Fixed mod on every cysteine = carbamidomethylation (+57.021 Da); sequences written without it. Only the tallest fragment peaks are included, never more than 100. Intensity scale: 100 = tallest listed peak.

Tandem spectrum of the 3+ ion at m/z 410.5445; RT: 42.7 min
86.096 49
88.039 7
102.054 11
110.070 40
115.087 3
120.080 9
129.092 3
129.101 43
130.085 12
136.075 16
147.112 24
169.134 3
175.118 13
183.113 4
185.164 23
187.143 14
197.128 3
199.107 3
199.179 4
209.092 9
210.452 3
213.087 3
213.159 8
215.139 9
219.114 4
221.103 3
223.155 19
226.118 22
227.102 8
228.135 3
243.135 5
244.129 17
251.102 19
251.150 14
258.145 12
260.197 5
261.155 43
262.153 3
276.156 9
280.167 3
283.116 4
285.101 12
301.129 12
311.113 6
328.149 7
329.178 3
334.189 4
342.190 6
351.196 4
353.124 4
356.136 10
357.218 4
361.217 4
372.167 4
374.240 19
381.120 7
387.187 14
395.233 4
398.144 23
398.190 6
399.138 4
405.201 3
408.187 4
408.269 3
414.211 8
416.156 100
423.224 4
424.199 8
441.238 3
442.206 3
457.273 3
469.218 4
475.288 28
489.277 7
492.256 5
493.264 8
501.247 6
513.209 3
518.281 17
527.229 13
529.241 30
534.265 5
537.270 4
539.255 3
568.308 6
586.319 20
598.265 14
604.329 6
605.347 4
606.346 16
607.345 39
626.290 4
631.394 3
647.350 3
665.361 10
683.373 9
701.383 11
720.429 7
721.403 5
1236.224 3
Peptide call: DYHIPETLNK
How sure: almost certain, 99%
Chemical formula: C55H84N14O18
Monoisotopic mass: 1228.6088 Da
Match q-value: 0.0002
Protein: Ser/Thr phosphatase family protein (TGME49_226072, S8EUK0)
Protein positions: 424-433
Organism: Toxoplasma gondii
Neutral mass: 1228.612 Da
Residues whose order the peaks leave open: D1-H3
What each peak is: 416.156 -> b3+, 86.096 -> Imm-L/I, 261.155 -> y2+, 129.101 -> y1-H2O+, 110.070 -> Imm-H, 529.241 -> b4+, 475.288 -> y4+, 147.112 -> y1+, 398.144 -> b3-H2O+, 586.319 -> y5-H2O+, 223.155 -> int HI-CO, 251.102 -> a2+, 374.240 -> y3+, 244.129 -> y2-NH3+, 136.075 -> Imm-Y, 187.143 -> int TL-CO, 251.150 -> int HI, 301.129 -> int YH, 130.085 -> y1-NH3+, 102.054 -> Imm-E, 701.383 -> y6+, 683.373 -> y6-H2O+, 209.092 -> int PE-H2O, 215.139 -> int TL, 414.211 -> int YHI, 227.102 -> int PE, 88.039 -> a1+, 328.149 -> int PET, 501.247 -> a4+, 604.329 -> y5+, 342.190 -> y6-H2O++, 351.196 -> y6++, 357.218 -> y3-NH3+, 626.290 -> b5+, 228.135 -> int LN, 197.128 -> int TL-H2O, 199.107 -> int PE-CO, 457.273 -> y4-H2O+, 441.238 -> int IPET
Another precursor seems to contribute: M(ox)HLEALLEEK (3+), giving 276.156 -> y2+, 285.101 -> b2+, 405.201 -> y3+, 518.281 -> y4+, 527.229 -> b4+, 598.265 -> b5+

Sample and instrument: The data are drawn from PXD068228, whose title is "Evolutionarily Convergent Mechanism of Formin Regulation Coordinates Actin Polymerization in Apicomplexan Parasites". The sample was sourced from Toxoplasma gondii ME49. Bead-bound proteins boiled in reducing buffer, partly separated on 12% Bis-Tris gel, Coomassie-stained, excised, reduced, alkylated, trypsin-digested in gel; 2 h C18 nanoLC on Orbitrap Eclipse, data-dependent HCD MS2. The sample: strain: ME49; extract: in-gel tryptic digest. Proteins were digested with trypsin. Instrument = Orbitrap Eclipse.